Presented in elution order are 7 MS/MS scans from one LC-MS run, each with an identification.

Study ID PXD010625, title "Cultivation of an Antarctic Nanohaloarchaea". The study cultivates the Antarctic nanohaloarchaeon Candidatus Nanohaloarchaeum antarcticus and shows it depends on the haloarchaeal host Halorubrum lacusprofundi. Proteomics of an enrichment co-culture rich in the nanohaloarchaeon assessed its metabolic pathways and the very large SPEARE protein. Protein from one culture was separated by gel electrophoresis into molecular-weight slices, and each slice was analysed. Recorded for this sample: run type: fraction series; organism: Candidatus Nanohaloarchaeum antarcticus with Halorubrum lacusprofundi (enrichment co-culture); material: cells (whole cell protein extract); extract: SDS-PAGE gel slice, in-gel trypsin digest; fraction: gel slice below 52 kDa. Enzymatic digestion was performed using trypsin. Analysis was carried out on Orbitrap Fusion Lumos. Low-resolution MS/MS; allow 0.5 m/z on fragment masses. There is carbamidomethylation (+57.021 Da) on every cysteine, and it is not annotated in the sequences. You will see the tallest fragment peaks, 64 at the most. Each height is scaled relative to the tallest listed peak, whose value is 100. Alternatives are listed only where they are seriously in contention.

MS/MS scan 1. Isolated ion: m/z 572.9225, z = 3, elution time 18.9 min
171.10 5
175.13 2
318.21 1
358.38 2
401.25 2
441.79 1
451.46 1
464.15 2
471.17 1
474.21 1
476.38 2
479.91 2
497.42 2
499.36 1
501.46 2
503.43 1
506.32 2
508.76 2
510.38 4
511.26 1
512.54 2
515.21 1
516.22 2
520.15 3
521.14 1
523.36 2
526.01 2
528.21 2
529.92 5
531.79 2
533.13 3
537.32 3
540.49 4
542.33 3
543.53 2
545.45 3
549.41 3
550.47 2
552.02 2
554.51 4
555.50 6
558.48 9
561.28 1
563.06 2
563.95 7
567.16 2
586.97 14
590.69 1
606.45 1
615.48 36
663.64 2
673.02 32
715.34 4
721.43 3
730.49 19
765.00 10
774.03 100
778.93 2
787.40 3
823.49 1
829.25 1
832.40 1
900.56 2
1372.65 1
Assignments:
m/z 171.10: b2
m/z 358.38: y6²⁺
m/z 401.25: y3
m/z 501.46: y9²⁺
m/z 529.92: y10²⁺
m/z 558.48: y11²⁺
m/z 567.16: p-H2O³⁺
m/z 586.97: y12²⁺
m/z 615.48: y13²⁺
m/z 673.02: y14²⁺
m/z 715.34: y6
m/z 721.43: y15-H2O²⁺
m/z 730.49: y15²⁺
m/z 765.00: y16-H2O²⁺
m/z 774.03: y16²⁺
Best candidate: AVSDDGGGGGNDSARPER 99%
Mods: none | Error: -0.1 ppm | Explained intensity: 70%

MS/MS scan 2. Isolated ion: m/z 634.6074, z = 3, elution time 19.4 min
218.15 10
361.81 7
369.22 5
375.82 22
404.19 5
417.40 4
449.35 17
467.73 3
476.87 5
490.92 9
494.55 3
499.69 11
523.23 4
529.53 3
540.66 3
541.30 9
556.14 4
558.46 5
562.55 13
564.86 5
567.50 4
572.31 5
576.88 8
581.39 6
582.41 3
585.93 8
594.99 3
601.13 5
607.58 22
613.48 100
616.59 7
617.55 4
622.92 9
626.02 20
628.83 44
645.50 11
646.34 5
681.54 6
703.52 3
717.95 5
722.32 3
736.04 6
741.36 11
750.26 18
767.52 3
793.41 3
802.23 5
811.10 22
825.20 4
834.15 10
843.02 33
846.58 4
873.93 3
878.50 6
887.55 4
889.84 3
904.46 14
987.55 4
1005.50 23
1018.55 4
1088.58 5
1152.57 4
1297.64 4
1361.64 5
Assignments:
m/z 218.15: y2
m/z 369.22: b3
m/z 375.82: b6²⁺
m/z 404.19: y4
m/z 449.35: b7²⁺
m/z 490.92: b8-H2O²⁺
m/z 499.69: b8²⁺
m/z 541.30: y5
m/z 562.55: b14³⁺
m/z 581.39: b9²⁺
m/z 613.48: b5
m/z 628.83: p-H2O³⁺
m/z 645.50: y11²⁺
m/z 681.54: b11²⁺
m/z 722.32: a6
m/z 741.36: y7
m/z 750.26: b6
m/z 767.52: y13²⁺
m/z 834.15: b14-H2O²⁺ or b14-NH3²⁺
m/z 843.02: b14²⁺
m/z 878.50: b15²⁺
m/z 904.46: y8
m/z 1005.50: y9
m/z 1152.57: y10
m/z 1361.64: b11
Best candidate: RPDEDHM[+15.9949]TYEAHADAK 99%
Mods: oxidation on M7 | Error: -0.3 ppm | Explained intensity: 64%

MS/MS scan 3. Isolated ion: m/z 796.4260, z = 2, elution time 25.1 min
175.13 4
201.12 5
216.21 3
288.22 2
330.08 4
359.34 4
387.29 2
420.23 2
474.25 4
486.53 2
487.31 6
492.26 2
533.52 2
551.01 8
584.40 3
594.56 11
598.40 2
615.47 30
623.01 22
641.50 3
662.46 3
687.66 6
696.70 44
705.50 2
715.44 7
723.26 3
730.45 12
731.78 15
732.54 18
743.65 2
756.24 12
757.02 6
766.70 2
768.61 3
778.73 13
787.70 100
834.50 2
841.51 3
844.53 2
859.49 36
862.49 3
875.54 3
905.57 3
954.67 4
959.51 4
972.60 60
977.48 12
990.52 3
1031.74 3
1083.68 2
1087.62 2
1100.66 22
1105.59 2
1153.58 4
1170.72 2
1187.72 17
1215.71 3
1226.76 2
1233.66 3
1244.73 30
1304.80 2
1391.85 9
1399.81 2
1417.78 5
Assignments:
m/z 175.13: y1
m/z 201.12: b2
m/z 288.22: y2
m/z 330.08: b3-H2O
m/z 359.34: y3
m/z 387.29: b4-H2O
m/z 474.25: b5-H2O
m/z 487.31: y4
m/z 492.26: b5
m/z 551.01: y9²⁺
m/z 594.56: y10²⁺
m/z 598.40: y5-NH3
m/z 615.47: y5
m/z 623.01: y11²⁺
m/z 696.70: y12²⁺
m/z 705.50: a7
m/z 715.44: b7-H2O
m/z 730.45: y6
m/z 731.78: y13²⁺
m/z 787.70: p-H2O²⁺
m/z 834.50: a8
m/z 841.51: y7-H2O
m/z 844.53: b8-H2O
m/z 859.49: y7
m/z 862.49: b8
m/z 954.67: y8-H2O
m/z 959.51: b9-H2O
m/z 972.60: y8
m/z 977.48: b9
m/z 1083.68: y9-NH3
m/z 1087.62: b10-H2O
m/z 1100.66: y9
m/z 1105.59: b10
m/z 1170.72: y10-NH3
m/z 1187.72: y10
m/z 1215.71: b11-H2O
m/z 1226.76: y11-H2O
m/z 1233.66: b11
m/z 1244.73: y11
m/z 1304.80: b12
m/z 1391.85: y12
m/z 1399.81: b13-H2O
m/z 1417.78: b13
Best candidate: EAFGSKLEDKQALR 99%
Mods: none | Error: +0.6 ppm | Explained intensity: 84%

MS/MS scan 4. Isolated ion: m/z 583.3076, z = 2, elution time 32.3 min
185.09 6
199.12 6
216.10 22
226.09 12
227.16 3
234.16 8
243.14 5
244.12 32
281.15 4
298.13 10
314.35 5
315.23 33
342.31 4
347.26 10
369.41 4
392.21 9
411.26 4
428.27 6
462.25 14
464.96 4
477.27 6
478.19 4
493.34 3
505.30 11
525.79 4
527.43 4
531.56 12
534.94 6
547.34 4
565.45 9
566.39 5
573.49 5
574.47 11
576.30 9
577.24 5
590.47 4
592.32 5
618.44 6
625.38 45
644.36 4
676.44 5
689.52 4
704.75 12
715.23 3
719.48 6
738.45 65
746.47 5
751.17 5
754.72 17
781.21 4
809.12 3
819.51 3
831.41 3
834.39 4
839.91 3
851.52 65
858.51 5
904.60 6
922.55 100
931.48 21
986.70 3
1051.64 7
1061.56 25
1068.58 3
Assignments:
m/z 216.10: a2
m/z 226.09: b2-H2O
m/z 234.16: y2
m/z 244.12: b2
m/z 298.13: b3-NH3
m/z 315.23: b3
m/z 347.26: y3
m/z 411.26: b4-NH3
m/z 428.27: b4
m/z 462.25: y4
m/z 574.47: p-H2O²⁺
m/z 625.38: y5
m/z 676.44: a6
m/z 738.45: y6
m/z 819.51: b7
m/z 834.39: y7-NH3
m/z 851.52: y7
m/z 922.55: y8
m/z 1051.64: y9
Best candidate: NEALLYDISK 99%
Mods: none | Error: -1.7 ppm | Explained intensity: 62%

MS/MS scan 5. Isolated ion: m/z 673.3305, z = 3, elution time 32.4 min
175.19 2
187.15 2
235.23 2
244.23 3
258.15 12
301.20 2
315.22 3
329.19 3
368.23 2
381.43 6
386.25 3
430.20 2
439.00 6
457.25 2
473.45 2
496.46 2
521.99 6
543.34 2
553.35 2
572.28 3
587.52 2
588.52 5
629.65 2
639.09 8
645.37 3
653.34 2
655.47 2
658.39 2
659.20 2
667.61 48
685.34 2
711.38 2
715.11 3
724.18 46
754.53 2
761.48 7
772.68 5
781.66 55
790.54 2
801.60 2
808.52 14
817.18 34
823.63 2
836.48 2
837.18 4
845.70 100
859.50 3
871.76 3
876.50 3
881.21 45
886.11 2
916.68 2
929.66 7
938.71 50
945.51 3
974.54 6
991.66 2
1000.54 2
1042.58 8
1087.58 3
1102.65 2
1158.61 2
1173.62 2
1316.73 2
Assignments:
m/z 175.19: y1
m/z 258.15: b3
m/z 301.20: a4
m/z 329.19: b4
m/z 381.43: y6²⁺
m/z 386.25: b5
m/z 457.25: b6
m/z 572.28: b7
m/z 588.52: y10²⁺
m/z 639.09: y11²⁺
m/z 645.37: y5-NH3
m/z 685.34: b8
m/z 715.11: y13-H2O²⁺
m/z 724.18: y13²⁺
m/z 761.48: y6
m/z 781.66: y14²⁺
m/z 817.18: y15²⁺
m/z 836.48: y16-H2O²⁺
m/z 845.70: y16²⁺
m/z 859.50: y7-NH3
m/z 876.50: y7
m/z 881.21: y17²⁺
m/z 929.66: y18-H2O²⁺
m/z 938.71: y18²⁺
m/z 1087.58: y9-NH3
m/z 1158.61: y10-NH3
m/z 1316.73: y12-NH3
Best candidate: AADAGADLGTALDDVRETTR 99%
Mods: none | Error: -0.8 ppm | Explained intensity: 73%

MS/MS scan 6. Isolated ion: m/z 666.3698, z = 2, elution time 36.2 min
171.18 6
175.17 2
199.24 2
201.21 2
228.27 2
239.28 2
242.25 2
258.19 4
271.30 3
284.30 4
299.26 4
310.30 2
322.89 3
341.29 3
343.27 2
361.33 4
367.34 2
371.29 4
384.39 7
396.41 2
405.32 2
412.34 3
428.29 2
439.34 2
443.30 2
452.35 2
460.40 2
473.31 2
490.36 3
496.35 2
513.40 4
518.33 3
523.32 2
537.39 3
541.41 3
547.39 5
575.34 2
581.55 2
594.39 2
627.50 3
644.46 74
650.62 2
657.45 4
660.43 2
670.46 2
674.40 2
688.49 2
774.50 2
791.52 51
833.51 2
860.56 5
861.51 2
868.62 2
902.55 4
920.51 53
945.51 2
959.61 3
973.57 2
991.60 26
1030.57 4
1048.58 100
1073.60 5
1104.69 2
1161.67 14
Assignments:
m/z 171.18: b2
m/z 175.17: y1
m/z 284.30: b3
m/z 322.89: y6²⁺
m/z 341.29: b4
m/z 361.33: y3
m/z 384.39: a5
m/z 396.41: y7²⁺
m/z 412.34: b5
m/z 460.40: y4
m/z 513.40: a6
m/z 523.32: b6-H2O
m/z 541.41: b6
m/z 547.39: y5
m/z 627.50: y6-NH3
m/z 644.46: y6
m/z 657.45: p-H2O²⁺
m/z 660.43: a7
m/z 670.46: b7-H2O
m/z 688.49: b7
m/z 774.50: y7-NH3
m/z 791.52: y7
m/z 902.55: y8-H2O
m/z 920.51: y8
m/z 991.60: y9
m/z 1030.57: y10-H2O
m/z 1048.58: y10
m/z 1161.67: y11
Best candidate: GLLGAEFPSVSVR 99%
Mods: none | Error: +0.4 ppm | Explained intensity: 82%

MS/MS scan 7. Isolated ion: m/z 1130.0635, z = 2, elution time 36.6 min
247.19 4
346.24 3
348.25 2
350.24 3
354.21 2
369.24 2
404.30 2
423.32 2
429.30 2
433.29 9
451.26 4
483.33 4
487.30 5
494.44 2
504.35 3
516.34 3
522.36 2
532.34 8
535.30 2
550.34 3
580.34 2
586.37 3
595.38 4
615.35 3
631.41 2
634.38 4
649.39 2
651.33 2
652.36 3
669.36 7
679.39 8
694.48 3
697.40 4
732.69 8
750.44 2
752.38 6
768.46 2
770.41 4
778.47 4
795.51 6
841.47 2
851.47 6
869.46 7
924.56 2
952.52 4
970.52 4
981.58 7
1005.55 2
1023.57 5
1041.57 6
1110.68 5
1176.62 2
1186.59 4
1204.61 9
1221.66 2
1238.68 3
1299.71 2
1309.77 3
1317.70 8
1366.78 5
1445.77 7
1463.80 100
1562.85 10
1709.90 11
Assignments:
m/z 350.24: b3
m/z 433.29: b4-H2O
m/z 451.26: b4
m/z 494.44: y4
m/z 522.36: a5
m/z 532.34: b5-H2O
m/z 550.34: b5
m/z 595.38: y5
m/z 669.36: a6
m/z 679.39: b6-H2O
m/z 694.48: y6
m/z 697.40: b6
m/z 768.46: a7
m/z 795.51: y7
m/z 924.56: y8
m/z 981.58: y9
m/z 1110.68: y10
m/z 1221.66: y11-NH3
m/z 1238.68: y11
m/z 1309.77: y12
m/z 1317.70: b13-H2O
m/z 1366.78: y13
m/z 1445.77: y14-H2O
m/z 1463.80: y14
m/z 1562.85: y15
m/z 1709.90: y16
Best candidate: GEYTVFVPGAQEGETVTAYIK 99%
Mods: none | Error: +0.8 ppm | Explained intensity: 63%